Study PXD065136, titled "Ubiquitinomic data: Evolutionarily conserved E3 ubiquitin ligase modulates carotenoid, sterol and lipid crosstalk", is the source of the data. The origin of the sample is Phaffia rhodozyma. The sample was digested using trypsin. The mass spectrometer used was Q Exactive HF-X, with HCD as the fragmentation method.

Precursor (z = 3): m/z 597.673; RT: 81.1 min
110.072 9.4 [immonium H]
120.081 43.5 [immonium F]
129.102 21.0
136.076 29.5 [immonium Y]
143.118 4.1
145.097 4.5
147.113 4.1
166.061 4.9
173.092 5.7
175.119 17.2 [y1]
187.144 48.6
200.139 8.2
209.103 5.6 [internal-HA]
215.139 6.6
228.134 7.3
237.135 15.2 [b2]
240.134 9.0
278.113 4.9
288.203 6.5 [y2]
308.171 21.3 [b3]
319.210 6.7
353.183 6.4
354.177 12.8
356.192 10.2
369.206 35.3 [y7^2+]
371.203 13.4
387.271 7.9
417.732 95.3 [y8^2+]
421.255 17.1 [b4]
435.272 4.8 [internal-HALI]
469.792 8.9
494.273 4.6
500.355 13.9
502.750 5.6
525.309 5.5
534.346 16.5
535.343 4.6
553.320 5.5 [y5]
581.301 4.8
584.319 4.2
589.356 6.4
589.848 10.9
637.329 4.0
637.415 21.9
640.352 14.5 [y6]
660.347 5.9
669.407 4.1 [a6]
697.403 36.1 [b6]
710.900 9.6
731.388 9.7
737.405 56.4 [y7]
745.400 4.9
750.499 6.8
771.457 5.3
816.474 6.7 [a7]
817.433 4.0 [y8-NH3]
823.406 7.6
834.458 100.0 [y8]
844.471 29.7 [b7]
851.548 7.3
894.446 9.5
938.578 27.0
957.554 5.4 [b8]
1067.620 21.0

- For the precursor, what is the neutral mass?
  Taking the proton mass 1.00728 off the m/z and then multiplying by 3 gives 1789.997 Da.

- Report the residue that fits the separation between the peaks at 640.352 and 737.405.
  Subtraction gives 97.053, which matches the residue mass of proline (P) (97.053).

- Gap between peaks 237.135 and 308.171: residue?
  With a residue mass of 71.037, alanine (A) matches the gap of 71.036.

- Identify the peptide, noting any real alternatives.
  VHALIYFIPPSGHALR - confident, 99%

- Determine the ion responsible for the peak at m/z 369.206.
  Assignment for m/z 369.206: y7^2+, i.e. the last 7 residues (PSGHALR), charge 2+.